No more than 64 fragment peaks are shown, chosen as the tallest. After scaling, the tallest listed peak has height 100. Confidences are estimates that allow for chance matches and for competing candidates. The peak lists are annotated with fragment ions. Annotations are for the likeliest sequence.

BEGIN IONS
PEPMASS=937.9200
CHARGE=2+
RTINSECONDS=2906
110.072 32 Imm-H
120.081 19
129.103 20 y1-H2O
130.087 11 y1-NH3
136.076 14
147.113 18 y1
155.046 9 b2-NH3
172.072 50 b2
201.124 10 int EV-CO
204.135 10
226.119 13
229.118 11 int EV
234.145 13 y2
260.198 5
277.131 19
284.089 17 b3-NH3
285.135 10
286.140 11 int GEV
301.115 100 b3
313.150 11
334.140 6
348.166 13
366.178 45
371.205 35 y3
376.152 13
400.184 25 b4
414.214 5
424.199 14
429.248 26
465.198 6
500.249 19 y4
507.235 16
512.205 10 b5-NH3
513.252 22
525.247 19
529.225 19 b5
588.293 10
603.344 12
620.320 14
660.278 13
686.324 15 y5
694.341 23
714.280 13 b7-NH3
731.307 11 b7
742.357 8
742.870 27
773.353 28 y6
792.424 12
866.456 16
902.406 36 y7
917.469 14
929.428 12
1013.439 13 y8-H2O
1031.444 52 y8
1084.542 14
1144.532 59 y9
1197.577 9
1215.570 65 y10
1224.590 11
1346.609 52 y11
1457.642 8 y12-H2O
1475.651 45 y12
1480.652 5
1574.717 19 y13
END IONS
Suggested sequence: NGEVEMALEESWEHSK
Probability correct: 99%
Modified residues: none; Formula: C79H119N21O30S; Calculated mass: 1873.8152 Da; Mass error: +5.4 ppm; Explained intensity: 63%; Bond coverage: 14 of 15; Organism: Homo sapiens; Precursor neutral mass: 1873.825 Da

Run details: Organism(s): Homo sapiens. The technique used to fragment the peptides was HCD.